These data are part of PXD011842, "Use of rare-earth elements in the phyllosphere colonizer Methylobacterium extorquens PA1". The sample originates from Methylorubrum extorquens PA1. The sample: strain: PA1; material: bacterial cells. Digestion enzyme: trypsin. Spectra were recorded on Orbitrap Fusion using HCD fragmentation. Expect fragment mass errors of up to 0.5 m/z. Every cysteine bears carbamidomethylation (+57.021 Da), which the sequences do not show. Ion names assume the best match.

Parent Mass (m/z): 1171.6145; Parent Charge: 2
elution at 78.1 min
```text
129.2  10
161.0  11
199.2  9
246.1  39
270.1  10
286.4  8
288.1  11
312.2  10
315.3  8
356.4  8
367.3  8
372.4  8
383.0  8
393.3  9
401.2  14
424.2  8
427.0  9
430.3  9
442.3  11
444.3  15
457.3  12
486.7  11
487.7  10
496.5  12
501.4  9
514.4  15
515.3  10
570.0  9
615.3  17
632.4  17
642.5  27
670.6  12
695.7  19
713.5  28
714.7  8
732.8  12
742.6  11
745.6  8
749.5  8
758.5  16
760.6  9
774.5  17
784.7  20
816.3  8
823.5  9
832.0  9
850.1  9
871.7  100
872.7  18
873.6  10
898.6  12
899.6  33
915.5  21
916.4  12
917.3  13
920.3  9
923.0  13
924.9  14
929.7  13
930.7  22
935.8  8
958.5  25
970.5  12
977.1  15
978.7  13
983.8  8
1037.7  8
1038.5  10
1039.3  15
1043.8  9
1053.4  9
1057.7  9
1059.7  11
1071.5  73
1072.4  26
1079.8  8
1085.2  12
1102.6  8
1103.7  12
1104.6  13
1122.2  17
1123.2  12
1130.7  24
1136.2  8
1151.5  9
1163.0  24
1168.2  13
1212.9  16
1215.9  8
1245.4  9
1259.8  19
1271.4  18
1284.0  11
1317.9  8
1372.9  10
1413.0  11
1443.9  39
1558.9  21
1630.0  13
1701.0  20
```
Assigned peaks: 246.1 y_2, 632.4 y_6, 774.5 y_8, 873.6 y_9, 930.7 y_10, 1059.7 y_11, 1130.7 y_12, 1259.8 y_13, 1372.9 y_14, 1443.9 y_15, 1558.9 y_16, 1630.0 y_17, 1701.0 y_18, 1071.5 y_22++, 401.2 b_4, 514.4 b_5, 642.5 b_6, 713.5 b_7, 784.7 b_8, 899.6 b_9, 1212.9 b_12, 1413.0 b_14, 312.2 b_3-H2O, 496.5 b_5-H2O, 871.7 a_9, 1163.0 prec-H2O++, 714.7 b_7 13C
Suggested sequence: LSEALKAADALEAEGVAATVADAR (very high)
Mods: none
Monoisotopic mass: 2341.2125 Da
Cleavages seen: 16 of 23
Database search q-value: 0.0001
Order not shown by the fragments: L1-S2, E3-A4, T19-D22, A23-R24